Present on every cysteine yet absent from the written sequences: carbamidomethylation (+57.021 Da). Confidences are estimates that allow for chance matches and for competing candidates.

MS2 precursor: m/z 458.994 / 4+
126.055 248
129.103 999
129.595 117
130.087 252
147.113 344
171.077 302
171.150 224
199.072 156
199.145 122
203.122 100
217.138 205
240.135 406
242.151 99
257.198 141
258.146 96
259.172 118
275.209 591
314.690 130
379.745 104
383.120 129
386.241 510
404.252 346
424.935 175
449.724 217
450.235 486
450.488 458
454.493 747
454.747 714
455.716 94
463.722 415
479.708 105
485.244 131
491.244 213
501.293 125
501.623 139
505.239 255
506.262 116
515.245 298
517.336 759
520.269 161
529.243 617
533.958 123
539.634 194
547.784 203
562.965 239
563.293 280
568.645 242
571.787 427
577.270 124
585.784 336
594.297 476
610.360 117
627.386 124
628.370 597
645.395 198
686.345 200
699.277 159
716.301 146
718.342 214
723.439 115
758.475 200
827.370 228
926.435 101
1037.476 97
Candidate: ESDNDRKVMLQLEKK 99%
PTMs: none
Molecular formula: C76H133N23O27S
Share of listed intensity explained: 61%
Cleavages seen: 10 of 14
Species: Homo sapiens
Residues the ladder does not order: N4-D5, R6-M9
Interpreted peaks: 129.103 y1-H2O | 129.595 y2-NH3^2 | 130.087 y1-NH3 | 147.113 y1 | 199.072 b2-H2O | 240.135 internal EK-H2O | 242.151 internal LQ | 257.198 y2-H2O | 258.146 internal EK | 259.172 y4^2 | 275.209 y2 | 314.690 y5-NH3^2 | 379.745 y6^2 | 386.241 y3-H2O | 404.252 y3 | 424.935 y10^3 | 454.493 parent-H2O^4 | 454.747 parent-H2O^4+i | 463.722 b8-H2O^2 | 501.293 y12^3 | 501.623 y12^3+i | 517.336 y4 | 529.243 b9-H2O^2 | 539.634 y13^3 | 568.645 y14^3 | 585.784 b10-H2O^2 | 627.386 y5-H2O | 628.370 y5-NH3 | 645.395 y5 | 699.277 b6-H2O | 758.475 y6 | 827.370 b7-H2O | 926.435 b8-H2O

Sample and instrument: The sample was obtained from Homo sapiens. The digest was prepared with trypsin. For these spectra the fragmentation method was HCD.